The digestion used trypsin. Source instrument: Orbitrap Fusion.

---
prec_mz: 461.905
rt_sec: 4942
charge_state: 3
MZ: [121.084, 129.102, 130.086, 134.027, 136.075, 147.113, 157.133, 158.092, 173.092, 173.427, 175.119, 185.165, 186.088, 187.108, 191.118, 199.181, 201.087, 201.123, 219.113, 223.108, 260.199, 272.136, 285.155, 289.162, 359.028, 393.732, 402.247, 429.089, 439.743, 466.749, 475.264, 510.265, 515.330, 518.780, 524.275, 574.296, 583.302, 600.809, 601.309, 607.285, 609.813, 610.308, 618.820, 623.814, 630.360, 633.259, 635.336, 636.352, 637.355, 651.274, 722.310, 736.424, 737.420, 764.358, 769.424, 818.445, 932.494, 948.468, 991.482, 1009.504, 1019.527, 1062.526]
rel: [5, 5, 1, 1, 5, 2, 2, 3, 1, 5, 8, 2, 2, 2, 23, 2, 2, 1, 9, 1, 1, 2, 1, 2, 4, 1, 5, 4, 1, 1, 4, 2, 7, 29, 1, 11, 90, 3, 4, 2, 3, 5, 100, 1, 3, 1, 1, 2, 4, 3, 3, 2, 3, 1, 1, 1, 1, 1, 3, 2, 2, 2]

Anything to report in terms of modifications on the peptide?
None.

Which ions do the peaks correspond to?
136.075 = Y immonium, 158.092 = y1-17, 173.092 = int. AE-28, 175.119 = y1, 191.118 = a2, 201.087 = int. AE, 219.113 = b2, 272.136 = y2-17, 289.162 = y2, 393.732 = y6^2, 402.247 = y3, 466.749 = y7-17^2, 475.264 = y7^2, 510.265 = y8-17^2, 515.330 = y4, 518.780 = y8^2, 574.296 = y9-18^2, 583.302 = y9^2, 609.813 = y10-18^2, 610.308 = y10-17^2, 618.820 = y10^2, 630.360 = y5, 932.494 = y7-17, 1019.527 = y8-17

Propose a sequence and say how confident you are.
  FAESYRDILNR [0.99]

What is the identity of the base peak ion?
m/z 618.820 represents y10^2, namely the last 10 residues (AESYRDILNR), charge 2+.

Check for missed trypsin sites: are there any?
It contains 1, located after R6.